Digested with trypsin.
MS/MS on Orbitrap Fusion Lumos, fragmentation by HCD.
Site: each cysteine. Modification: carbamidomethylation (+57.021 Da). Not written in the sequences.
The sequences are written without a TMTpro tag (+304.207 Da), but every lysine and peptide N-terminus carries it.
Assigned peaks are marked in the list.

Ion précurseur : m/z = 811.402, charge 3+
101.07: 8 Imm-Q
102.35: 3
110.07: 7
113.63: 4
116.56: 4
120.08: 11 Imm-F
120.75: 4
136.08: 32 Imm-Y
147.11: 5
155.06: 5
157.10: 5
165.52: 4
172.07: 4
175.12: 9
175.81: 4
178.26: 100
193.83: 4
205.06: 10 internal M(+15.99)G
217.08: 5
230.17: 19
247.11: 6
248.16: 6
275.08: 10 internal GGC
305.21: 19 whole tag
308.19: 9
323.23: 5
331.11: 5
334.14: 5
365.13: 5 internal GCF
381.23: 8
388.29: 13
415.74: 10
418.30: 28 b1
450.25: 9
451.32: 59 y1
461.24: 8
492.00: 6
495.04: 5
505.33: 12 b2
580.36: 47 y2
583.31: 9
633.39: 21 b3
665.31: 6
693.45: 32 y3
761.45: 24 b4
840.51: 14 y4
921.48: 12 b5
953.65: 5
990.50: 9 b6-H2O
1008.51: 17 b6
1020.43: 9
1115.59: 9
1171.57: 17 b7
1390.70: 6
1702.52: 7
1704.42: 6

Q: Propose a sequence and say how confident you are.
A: LSQQCSYM(+15.99)GGCFLEK
Confidence: 0.99

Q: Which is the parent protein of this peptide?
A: Sarcalumenin (Srl, Q7TQ48), residues 415 to 429.

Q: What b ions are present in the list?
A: b1, b2, b3, b4, b5, b6 and b7.

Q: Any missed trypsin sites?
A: None present.

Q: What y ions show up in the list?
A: y1, y2, y3 and y4.